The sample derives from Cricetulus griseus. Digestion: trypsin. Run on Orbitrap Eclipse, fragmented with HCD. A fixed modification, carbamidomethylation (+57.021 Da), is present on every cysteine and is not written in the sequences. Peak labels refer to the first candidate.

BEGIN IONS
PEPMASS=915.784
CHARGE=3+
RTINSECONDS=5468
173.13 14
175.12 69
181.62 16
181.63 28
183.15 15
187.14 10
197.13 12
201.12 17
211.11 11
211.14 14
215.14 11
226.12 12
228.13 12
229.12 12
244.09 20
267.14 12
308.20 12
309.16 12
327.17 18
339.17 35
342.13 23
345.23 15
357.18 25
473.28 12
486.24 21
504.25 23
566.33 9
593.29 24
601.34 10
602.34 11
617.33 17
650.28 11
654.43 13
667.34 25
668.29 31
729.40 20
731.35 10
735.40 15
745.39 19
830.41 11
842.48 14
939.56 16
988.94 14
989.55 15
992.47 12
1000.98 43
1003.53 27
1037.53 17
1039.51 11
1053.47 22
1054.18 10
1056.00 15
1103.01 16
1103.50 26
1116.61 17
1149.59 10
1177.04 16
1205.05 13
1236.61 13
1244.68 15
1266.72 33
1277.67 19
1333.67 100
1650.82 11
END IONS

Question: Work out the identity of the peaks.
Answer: 175.12 -> y1 +R, 345.23 -> y3 +GL, 473.28 -> y4 +Q, 601.34 -> y5 +Q, 729.40 -> y6 +Q, 842.48 -> y7 +L, 989.55 -> y8 +F, 1149.59 -> y9 +C, 1236.61 -> y10 +S, 1333.67 -> y11 +P, 667.34 -> y11^2+, 830.41 -> y14^2+ +PTQ, 1000.98 -> y17^2+ +PED, 229.12 -> b2 +EV, 357.18 -> b3 +Q, 504.25 -> b4 +F, 617.33 -> b5 +L, 745.39 -> b6 +Q, 992.47 -> y17-NH3^2+, 1056.00 -> y18-H2O^2+, 211.11 -> b2-H2O, 339.17 -> b3-H2O, 486.24 -> b4-H2O, 201.12 -> a2, 226.12 -> int QP, 228.13 -> int VQ, 309.16 -> int PTQ-H2O, 327.17 -> int PTQ, 342.13 -> int PED, 668.29 -> int PEDPTQ

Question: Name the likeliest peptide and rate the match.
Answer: EVQFLQPEDPTQPSCFLQQQGLR (0.99)

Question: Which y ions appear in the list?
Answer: y1, y3, y4, y5, y6, y7, y8, y9, y10, y11, y14 and y17.